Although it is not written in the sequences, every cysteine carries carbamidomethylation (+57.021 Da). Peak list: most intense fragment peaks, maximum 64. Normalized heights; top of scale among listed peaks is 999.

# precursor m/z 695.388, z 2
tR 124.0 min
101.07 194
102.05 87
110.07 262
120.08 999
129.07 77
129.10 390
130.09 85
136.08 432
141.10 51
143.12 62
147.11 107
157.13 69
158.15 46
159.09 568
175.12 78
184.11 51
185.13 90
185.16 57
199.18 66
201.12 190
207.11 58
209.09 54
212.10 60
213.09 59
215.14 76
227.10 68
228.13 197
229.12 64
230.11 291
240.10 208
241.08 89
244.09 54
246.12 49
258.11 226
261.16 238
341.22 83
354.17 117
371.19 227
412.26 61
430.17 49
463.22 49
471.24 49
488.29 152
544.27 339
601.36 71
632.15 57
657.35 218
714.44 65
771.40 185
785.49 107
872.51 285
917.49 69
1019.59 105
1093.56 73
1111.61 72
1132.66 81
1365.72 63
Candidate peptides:
#1 QELFSALLNINK (firm, 99%)
Modifications: none; Molecular formula: C63H104N16O19; Bond coverage: 9 of 11; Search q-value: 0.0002; Protein match: Uncharacterized protein (MEDL_5311, A0A8S3Q418); Organism: Mytilus edulis; Measured neutral mass: 1388.761 Da
Assigned peaks: 101.07 a1, 102.05 imm. E, 120.08 imm. F, 129.10 y1-H2O, 130.09 y1-NH3, 147.11 y1, 157.13 AL-CO internal, 185.13 AL internal, 228.13 LN internal, 230.11 a2, 240.10 b2-H2O, 241.08 b2-NH3, 258.11 b2, 261.16 y2, 341.22 LLN internal, 354.17 b3-NH3, 371.19 b3, 488.29 y4, 601.36 y5, 714.44 y6, 771.40 b7-H2O, 785.49 y7, 872.51 y8, 1019.59 y9, 1111.61 b10-H2O, 1132.66 y10

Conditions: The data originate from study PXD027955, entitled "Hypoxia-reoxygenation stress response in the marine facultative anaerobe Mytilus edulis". The sample is from Mytilus edulis. Experimental condition: material: digestive gland mitochondria; extract: phosphoprotein enrichment; treatment: hypoxia-reoxygenation (10 min anoxia, 15 min reoxygenation). The protein sample was treated with trypsin for digestion. Source instrument: Q Exactive.